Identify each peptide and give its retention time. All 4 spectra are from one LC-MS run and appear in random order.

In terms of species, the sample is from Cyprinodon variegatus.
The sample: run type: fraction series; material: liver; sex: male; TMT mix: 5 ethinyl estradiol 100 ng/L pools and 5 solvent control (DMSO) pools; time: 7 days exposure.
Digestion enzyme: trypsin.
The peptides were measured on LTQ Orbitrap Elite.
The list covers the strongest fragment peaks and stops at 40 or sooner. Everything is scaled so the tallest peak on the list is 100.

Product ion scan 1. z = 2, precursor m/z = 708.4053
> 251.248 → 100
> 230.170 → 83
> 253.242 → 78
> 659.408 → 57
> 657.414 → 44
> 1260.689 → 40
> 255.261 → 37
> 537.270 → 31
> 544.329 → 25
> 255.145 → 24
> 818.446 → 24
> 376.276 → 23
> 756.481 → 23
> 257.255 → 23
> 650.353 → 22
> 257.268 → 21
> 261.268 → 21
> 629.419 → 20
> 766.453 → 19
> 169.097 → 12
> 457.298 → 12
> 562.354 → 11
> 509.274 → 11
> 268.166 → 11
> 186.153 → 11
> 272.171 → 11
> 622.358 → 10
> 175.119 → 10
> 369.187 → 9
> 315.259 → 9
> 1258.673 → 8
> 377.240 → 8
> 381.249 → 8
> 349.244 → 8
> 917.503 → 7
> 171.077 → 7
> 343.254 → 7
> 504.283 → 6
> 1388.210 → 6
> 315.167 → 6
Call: (tmt)-FC(cam)LPAVLNPR
Assignment confidence: 99%
Not ruled out: none
Peak labels:
- tag ion, 230.170
- b2, 537.270
- y2-NH3, 255.145
- b5, 818.446
- b3, 650.353
- y7, 766.453
- a2, 509.274
- internal PAV, 268.166
- y2, 272.171
- a3, 622.358
- y1, 175.119
- y3-NH3, 369.187
- b1, 377.240
- internal LPAV, 381.249
- a1, 349.244
- b6, 917.503
Retention time: 143.0 min

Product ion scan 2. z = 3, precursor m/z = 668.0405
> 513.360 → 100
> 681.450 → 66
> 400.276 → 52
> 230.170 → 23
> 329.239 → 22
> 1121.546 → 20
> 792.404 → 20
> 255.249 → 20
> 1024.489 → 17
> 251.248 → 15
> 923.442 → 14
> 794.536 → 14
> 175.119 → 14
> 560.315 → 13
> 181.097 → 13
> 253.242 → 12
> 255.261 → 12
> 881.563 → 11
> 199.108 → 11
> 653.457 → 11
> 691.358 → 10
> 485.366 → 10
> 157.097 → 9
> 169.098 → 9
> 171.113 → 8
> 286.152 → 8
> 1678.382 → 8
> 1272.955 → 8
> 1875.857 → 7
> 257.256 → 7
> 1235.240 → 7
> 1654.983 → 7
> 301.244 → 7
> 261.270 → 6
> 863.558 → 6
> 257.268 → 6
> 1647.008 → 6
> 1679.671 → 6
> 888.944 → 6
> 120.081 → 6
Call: (tmt)-VALPALSPTMTMGTVQR
Assignment confidence: 99%
Not ruled out: none
Peak labels:
- b3, 513.360
- b5, 681.450
- b2, 400.276
- tag ion, 230.170
- b1, 329.239
- y10, 1121.546
- y7, 792.404
- y9, 1024.489
- y8, 923.442
- b6, 794.536
- y1, 175.119
- y5, 560.315
- internal PT-H2O, 181.097
- b7, 881.563
- internal PT, 199.108
- a5, 653.457
- y6, 691.358
- a3, 485.366
- internal PA, 169.098
- internal PT-CO, 171.113
- y2-NH3, 286.152
- a1, 301.244
- b7-H2O, 863.558
Retention time: 145.0 min

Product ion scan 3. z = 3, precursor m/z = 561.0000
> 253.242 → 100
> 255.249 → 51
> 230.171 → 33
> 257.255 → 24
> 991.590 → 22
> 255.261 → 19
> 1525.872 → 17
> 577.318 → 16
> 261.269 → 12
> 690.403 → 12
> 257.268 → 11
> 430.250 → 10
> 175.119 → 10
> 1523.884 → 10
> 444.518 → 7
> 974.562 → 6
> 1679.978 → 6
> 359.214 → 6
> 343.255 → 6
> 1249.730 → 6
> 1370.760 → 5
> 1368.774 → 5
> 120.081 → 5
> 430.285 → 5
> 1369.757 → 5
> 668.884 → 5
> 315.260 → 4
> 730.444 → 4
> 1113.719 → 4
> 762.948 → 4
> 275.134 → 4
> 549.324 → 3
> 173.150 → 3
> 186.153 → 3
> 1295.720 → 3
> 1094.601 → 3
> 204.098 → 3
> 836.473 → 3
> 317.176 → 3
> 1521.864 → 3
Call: (tmt)-EAFLPFSAGK(tmt)R
Assignment confidence: 99%
Not ruled out: none
Peak labels:
- tag ion, 230.171
- y7, 991.590
- b3, 577.318
- b4, 690.403
- b2, 430.250
- y1, 175.119
- y7-NH3, 974.562
- b1, 359.214
- imm(F), 120.081
- y5-NH3, 730.444
- a3, 549.324
Retention time: 108.5 min

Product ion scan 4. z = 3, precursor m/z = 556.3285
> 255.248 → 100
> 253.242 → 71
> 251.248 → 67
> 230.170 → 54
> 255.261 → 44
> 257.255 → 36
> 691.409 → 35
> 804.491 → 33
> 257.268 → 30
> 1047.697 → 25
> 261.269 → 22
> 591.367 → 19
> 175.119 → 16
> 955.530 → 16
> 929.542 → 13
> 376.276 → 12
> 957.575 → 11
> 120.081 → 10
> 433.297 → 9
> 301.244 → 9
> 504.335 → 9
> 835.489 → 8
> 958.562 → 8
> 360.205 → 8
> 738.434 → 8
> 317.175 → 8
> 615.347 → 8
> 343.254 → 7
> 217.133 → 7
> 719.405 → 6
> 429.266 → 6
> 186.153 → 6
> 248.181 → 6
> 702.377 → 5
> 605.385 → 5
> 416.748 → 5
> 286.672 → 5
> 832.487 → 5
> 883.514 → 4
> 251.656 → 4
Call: (tmt)-RDAFLPFSAGK(tmt)
Assignment confidence: 99%
Not ruled out: none
Peak labels:
- tag ion, 230.170
- a4, 691.409
- a5, 804.491
- y4, 591.367
- b6, 929.542
- y1, 376.276
- imm(F), 120.081
- y2, 433.297
- y3, 504.335
- y6, 835.489
- b4²⁺, 360.205
- y5, 738.434
- b4, 719.405
- b4-NH3, 702.377
- b5²⁺, 416.748
- b3²⁺, 286.672
- b5, 832.487
Retention time: 110.1 min